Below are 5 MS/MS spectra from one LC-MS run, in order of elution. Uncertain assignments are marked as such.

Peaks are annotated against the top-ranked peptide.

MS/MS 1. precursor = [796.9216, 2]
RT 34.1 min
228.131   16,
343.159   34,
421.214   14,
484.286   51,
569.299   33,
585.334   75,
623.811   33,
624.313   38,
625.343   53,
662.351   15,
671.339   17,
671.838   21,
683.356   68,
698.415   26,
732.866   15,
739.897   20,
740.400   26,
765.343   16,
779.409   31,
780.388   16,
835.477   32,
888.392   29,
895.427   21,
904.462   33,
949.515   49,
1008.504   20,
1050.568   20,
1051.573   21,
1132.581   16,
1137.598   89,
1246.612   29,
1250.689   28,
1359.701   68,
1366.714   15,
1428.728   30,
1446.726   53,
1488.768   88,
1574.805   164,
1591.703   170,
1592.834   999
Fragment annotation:
ion	m/z
y4	484.286
y5	585.334
y6	698.415
y7	835.477
y8	949.515
y9	1050.568
y10	1137.598
y10(2+)	569.299
y11	1250.689
y12(2+)	683.356
y13(2+)	739.897
b2	228.131
b3	343.159
b8	895.427
b9	1008.504
b11	1246.612
b11(2+)	623.811
b12	1359.701
b13	1446.726
b12-18(2+)	671.339
b12-17(2+)	671.838
b13-18	1428.728
precursor	1592.834
b11(2+) iso1	624.313
y13(2+) iso1	740.400
y9 iso1	1051.573
Peptide call: NLDLSTNHITHISK [99%]

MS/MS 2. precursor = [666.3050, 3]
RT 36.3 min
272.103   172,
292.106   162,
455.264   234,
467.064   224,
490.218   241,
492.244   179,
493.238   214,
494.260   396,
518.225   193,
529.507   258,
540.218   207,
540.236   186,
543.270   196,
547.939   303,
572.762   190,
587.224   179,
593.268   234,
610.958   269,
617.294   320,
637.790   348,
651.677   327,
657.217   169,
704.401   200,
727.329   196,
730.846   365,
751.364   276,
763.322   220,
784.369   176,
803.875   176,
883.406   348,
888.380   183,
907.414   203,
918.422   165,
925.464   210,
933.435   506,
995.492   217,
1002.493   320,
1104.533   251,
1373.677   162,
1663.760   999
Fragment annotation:
ion	m/z
y4	494.260
y9	1002.493
y14(2+)	803.875
y15	1663.760
y17(2+)	933.435
y9-17(2+)	493.238
y10-18(2+)	543.270
internal WTET	518.225
Peptide call: MTTGSWTETHAVNSPSYK [90%]

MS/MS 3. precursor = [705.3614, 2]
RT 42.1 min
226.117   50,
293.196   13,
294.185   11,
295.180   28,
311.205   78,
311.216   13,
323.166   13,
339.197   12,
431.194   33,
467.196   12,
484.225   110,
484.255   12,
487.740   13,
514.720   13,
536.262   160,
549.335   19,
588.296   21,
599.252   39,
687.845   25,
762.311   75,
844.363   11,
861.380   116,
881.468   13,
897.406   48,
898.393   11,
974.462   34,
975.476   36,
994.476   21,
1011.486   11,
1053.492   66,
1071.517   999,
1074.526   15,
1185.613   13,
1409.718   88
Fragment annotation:
ion	m/z
y4	484.225
y5	599.252
y6	762.311
y7	861.380
y7(2+)	431.194
y8	974.462
y8(2+)	487.740
y9	1071.517
y9(2+)	536.262
b3	226.117
b4	339.197
b6	549.335
y4-17	467.196
a4	311.205
precursor	1409.718
internal PIVYD	588.296
Peptide call: GPAIPIVYDHGDR [99%]

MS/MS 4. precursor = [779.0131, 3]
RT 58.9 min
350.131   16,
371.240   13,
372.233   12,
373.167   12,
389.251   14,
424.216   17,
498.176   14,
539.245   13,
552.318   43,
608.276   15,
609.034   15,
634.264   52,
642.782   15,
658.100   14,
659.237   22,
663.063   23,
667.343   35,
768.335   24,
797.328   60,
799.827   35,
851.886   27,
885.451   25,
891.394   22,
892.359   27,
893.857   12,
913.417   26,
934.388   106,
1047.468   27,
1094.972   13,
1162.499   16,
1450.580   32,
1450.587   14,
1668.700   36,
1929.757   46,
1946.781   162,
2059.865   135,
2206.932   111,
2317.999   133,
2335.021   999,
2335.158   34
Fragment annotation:
ion	m/z
y5	634.264
y6	797.328
y7	934.388
y8	1047.468
y11	1450.587
y13	1668.700
y14(2+)	892.359
y15	1946.781
y17	2206.932
b3	389.251
b4	552.318
b5	667.343
b7	885.451
b16	2059.865
b17(2+)	1094.972
y3-18	373.167
y15-17	1929.757
b3-18	371.240
b3-17	372.233
precursor	2335.021
internal YDA	350.131
internal FIYD	539.245
Peptide call: KFIYDAFC[Carbamidomethyl]ENLHYNEDEK [99%]

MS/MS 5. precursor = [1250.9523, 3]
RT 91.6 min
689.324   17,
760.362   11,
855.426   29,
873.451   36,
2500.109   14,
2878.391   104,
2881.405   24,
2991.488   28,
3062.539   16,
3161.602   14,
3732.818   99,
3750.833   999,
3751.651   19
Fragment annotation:
ion	m/z
y26	2878.391
y27	2991.488
y28	3062.539
y29	3161.602
b7	689.324
b8	760.362
b9	873.451
b9-18	855.426
precursor	3750.833
Peptide call: QASATMVALPYTTQSNSYIHIGVDTAELELGDNLK [60%]

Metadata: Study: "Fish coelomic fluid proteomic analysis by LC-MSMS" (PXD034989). The study characterises the proteome of rainbow trout coelomic fluid and looks for proteins that explain why salmonid eggs stay viable after ovulation. Coelomic fluid from three salmonid species was compared with ovarian fluid from non-salmonid fishes. Rainbow trout coelomic fluid was also fractionated by gel filtration and anion exchange, and the fractions that preserved egg viability were analysed. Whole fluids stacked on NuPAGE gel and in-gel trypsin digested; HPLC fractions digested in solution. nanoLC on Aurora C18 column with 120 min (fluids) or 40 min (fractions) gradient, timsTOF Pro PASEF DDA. The protease here was trypsin. The mass spectrometer used for acquisition was timsTOF Pro.